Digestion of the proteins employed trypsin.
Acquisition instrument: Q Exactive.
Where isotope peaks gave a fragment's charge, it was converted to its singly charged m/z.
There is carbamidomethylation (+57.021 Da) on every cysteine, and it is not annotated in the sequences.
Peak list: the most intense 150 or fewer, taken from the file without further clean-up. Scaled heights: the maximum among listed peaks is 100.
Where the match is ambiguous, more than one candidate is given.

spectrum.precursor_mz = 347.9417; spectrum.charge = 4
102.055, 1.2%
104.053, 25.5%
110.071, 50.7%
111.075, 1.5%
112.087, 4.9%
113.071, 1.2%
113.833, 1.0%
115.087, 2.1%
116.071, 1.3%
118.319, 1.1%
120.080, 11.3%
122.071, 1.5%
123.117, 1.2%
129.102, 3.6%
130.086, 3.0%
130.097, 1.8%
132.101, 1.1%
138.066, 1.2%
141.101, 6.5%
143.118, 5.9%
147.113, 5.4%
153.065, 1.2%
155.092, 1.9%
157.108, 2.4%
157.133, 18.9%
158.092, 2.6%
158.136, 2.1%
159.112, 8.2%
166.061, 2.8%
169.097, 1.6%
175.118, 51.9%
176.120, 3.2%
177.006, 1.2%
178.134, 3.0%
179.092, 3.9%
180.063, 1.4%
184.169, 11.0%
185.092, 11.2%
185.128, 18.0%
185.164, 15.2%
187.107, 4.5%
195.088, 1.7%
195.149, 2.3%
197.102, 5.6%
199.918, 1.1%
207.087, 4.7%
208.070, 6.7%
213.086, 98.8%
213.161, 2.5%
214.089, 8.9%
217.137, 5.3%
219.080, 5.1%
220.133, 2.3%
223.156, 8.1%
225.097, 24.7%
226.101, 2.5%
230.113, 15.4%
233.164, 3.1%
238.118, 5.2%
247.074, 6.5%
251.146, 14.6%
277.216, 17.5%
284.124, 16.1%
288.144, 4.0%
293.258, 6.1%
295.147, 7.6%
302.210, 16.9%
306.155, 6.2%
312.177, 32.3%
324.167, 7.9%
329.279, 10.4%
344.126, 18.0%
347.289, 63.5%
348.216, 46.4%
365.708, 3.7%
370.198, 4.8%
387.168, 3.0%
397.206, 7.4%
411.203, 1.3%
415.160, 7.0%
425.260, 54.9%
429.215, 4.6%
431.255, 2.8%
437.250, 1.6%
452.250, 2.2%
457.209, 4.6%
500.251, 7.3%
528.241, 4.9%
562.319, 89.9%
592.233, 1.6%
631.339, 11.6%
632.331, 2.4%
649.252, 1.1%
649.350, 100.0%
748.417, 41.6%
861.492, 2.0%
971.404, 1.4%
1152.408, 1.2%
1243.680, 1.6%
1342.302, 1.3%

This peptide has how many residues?
The peptide is 12 residues long.

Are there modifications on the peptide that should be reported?
No, nothing to report.

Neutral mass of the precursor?
From (m/z − 1.00728) × 4 we get 1387.738 Da.

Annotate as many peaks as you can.
mz,ion
175.12,y1
312.18,y2
425.26,y3
562.32,y4
649.35,y5
748.42,y6
431.26,y7^2
185.13,b2
397.21,b4
157.11,y1-18
158.09,y1-17
295.15,y2-17
631.34,y5-18
365.71,y6-18^2
157.13,a2
141.10,int(AP-28)
159.11,int(VS-28)
169.10,int(AP)
185.09,int(PD-28)
185.16,int(IV-28)
187.11,int(VS)
197.10,int(SH-28)
207.09,int(SH-18)
213.09,int(PD)
213.16,int(IV)
219.08,int(DM-28)
225.10,int(SH)
247.07,int(DM)
284.12,int(APD)
306.16,int(VSH-18)
324.17,int(VSH)
344.13,int(PDM)
415.16,int(APDM)
437.25,int(IVSH)
457.21,int(PDMI)
104.05,M immonium
110.07,H immonium
112.09,R-17 immonium
111.08,H immonium+i
158.14,a2+i
176.12,y1+i
214.09,int(PD)+i
226.10,int(SH)+i

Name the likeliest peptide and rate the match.
IAPDMIVSHIHR 0.99

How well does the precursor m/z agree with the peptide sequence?
A theoretical m/z of 347.9421 puts the error at -1.3 ppm.

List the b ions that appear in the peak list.
b2 and b4.